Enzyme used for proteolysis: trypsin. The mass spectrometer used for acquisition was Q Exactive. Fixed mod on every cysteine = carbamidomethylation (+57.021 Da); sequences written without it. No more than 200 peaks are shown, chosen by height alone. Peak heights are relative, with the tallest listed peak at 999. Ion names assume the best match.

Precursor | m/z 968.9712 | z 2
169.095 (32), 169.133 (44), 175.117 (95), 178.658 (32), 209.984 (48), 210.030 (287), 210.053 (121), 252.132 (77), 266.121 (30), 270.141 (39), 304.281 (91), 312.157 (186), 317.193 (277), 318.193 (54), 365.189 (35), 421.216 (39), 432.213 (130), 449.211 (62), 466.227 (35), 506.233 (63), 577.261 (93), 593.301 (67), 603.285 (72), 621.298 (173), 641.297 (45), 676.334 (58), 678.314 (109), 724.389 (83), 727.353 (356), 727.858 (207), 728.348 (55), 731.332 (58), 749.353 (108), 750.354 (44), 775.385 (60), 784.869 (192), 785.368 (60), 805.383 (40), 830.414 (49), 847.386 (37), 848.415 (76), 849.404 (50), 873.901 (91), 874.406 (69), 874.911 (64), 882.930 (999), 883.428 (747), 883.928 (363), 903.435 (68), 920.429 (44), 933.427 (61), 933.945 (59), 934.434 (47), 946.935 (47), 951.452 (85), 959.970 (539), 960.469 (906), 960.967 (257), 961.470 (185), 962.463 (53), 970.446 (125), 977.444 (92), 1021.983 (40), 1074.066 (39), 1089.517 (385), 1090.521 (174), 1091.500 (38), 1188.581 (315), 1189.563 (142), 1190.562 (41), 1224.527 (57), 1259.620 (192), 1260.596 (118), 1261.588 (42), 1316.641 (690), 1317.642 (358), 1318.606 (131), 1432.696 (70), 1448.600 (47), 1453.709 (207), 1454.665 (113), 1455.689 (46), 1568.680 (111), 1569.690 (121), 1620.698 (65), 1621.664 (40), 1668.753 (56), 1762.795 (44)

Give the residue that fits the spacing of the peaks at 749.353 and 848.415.
The two peaks differ by 99.062; this matches valine (V), residue mass 99.068.

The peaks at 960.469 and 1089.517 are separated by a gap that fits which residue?
The two peaks differ by 129.048; this matches glutamate (E), residue mass 129.043.

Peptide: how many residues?
It has 20 residues.

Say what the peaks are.
175.117  y(1)
317.193  y(3)
432.213  y(4)
775.385  y(7)
903.435  y(9)
960.469  y(10)
1089.517  y(11)
1188.581  y(12)
1259.620  y(13)
1316.641  y(14)
1453.709  y(15)
727.353  y(15)^2
784.869  y(16)^2
882.930  y(18)^2
270.141  b(3)
621.298  b(6)
678.314  b(7)
749.353  b(8)
848.415  b(9)
1091.500  b(12)
1762.795  b(19)
252.132  b(3)-H2O
466.227  b(5)-H2O
603.285  b(6)-H2O
731.332  b(8)-H2O
830.414  b(9)-H2O
593.301  a(6)
959.970  precursor-H2O^2
266.121  internal-HGA
312.157  internal-PVD
365.189  internal-HGAV
449.211  internal-PVDH
506.233  internal-PVDHG
727.858  y(15)^2 iso1
750.354  b(8) iso1
785.368  y(16)^2 iso1
883.428  y(18)^2 iso1
883.928  y(18)^2 iso2
961.470  y(10) iso1
1090.521  y(11) iso1
1317.642  y(14) iso1

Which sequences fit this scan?
ATPVDHGAVEGGATLEDAAR
Confidence: 0.99
Runners-up: none

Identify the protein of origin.
ubiquitinyl hydrolase 1 (TGGT1_263470, A0A125YZP1), residues 208 to 227.

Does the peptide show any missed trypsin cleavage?
No missed cleavages.

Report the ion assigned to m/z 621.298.
The ion observed at m/z 621.298 is b(6). It represents the first 6 residues (ATPVDH), charge 1+.

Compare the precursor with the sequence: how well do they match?
The theoretical m/z is 968.9716, which gives an error of -0.4 ppm.